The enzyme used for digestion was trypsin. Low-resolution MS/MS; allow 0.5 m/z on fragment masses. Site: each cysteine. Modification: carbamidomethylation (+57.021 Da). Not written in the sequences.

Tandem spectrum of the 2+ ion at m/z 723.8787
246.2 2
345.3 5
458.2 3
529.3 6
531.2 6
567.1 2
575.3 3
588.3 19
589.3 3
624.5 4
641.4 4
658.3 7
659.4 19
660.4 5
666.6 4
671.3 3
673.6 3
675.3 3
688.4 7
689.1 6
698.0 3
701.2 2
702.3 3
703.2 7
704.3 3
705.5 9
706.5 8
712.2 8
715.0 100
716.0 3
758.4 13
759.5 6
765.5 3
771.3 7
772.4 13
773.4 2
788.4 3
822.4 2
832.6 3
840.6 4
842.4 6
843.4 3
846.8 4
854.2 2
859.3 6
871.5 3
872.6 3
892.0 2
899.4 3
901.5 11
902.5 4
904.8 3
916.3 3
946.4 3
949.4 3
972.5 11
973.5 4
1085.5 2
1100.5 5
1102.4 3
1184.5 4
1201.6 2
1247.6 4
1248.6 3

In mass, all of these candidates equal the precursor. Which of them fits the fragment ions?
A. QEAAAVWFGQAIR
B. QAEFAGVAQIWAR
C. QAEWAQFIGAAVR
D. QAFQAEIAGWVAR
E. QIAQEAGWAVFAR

Option D, QAFQAEIAGWVAR.

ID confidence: 0.99
Annotation:
- y2, 246.2
- y3, 345.3
- b4-17, 458.2
- b5-17, 529.3
- y4, 531.2
- y5, 588.3
- y5 isotope, 589.3
- b6-17, 658.3
- y6, 659.4
- y6 isotope, 660.4
- b6, 675.3
- parent-18(2+), 715.0
- b7-17, 771.3
- y7, 772.4
- y7 isotope, 773.4
- b7, 788.4
- b8-17, 842.4
- b8-17 isotope, 843.4
- b9-17, 899.4
- y8, 901.5
- y8 isotope, 902.5
- b9, 916.3
- y9, 972.5
- y9 isotope, 973.5
- b10-17, 1085.5
- y10, 1100.5
- b10, 1102.4
- b11-17, 1184.5
- b11, 1201.6
- y11, 1247.6
- y11 isotope, 1248.6